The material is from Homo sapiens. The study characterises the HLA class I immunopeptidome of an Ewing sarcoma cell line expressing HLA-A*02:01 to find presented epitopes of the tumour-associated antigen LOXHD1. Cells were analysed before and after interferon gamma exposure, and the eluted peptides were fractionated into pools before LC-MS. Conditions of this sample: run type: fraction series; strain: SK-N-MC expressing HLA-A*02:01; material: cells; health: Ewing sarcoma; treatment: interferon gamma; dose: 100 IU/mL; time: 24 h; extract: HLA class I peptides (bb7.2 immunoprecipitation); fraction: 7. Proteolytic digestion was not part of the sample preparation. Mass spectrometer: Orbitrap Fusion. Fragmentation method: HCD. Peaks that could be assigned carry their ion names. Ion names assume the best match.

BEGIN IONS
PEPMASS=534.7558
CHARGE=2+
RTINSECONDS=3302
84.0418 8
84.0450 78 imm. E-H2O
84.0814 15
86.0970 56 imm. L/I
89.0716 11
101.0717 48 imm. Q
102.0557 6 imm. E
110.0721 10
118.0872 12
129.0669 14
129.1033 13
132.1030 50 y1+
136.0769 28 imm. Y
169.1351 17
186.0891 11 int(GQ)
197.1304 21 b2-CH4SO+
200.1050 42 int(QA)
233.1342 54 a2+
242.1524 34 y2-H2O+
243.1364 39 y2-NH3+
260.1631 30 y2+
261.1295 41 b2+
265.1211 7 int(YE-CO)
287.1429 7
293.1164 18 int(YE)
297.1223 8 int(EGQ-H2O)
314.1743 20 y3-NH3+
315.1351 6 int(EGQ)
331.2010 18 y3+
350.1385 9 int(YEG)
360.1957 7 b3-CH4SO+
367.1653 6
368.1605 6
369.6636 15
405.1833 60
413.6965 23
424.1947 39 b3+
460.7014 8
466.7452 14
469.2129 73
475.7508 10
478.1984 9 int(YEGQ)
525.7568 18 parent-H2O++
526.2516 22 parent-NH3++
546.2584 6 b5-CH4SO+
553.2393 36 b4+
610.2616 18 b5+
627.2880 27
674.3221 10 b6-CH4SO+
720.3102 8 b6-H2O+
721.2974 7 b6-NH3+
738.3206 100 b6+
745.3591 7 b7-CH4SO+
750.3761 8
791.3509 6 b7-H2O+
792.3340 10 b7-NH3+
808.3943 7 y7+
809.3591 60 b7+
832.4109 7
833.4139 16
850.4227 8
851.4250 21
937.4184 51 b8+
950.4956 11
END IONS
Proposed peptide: M[Oxidation]IYEGQAQL
Conf.: 99%
Modifications: oxidation on M1
Chemical formula: C46H73N11O16S
Theoretical neutral mass: 1067.4957 Da
Mass error: +1.2 ppm
Share of listed intensity explained: 71%
Backbone bonds with an ion: 7 of 8
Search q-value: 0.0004
Protein: E3 ubiquitin-protein ligase RNF213 (RNF213, Q63HN8)
Position in protein: 567-575
Order taken from the database: M1-I2